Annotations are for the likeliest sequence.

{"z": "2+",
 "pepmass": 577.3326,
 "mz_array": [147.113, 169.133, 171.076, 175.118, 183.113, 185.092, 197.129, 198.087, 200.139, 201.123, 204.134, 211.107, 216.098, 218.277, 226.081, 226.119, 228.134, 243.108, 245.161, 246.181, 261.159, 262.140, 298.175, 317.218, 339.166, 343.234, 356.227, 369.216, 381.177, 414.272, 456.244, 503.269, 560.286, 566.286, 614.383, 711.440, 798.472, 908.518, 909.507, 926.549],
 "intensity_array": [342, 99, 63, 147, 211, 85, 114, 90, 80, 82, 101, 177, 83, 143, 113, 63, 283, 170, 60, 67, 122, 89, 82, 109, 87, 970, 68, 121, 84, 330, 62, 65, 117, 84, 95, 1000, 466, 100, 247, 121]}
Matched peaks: 147.113 y1 | 169.133 int PV-CO | 183.113 int SL-H2O | 185.092 int SP | 197.129 int PV | 198.087 int QS-H2O | 200.139 a2 | 201.123 int SL | 211.107 b2-NH3 | 216.098 int QS | 228.134 b2 | 243.108 int NQ | 246.181 y2 | 298.175 int PSL | 339.166 b3-NH3 | 343.234 y3 | 356.227 y7²⁺ | 369.216 int PSLA | 414.272 y4 | 614.383 y6 | 711.440 y7 | 798.472 y8 | 908.518 y9-H2O | 909.507 y9-NH3
Candidates:
- LNQSPSLAPVK: 99%
Formula: C51H88N14O16; Error: +0.3 ppm; Explained intensity: 78%; Bond coverage: 8 of 10; Observed mass: 1152.651 Da; Residues the ladder does not order: L1-N2, S6-L7

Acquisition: This one is from Homo sapiens. The enzyme used for digestion was trypsin. Measured on Q Exactive HF. Charge deconvolution was applied to those fragments whose charge was readable.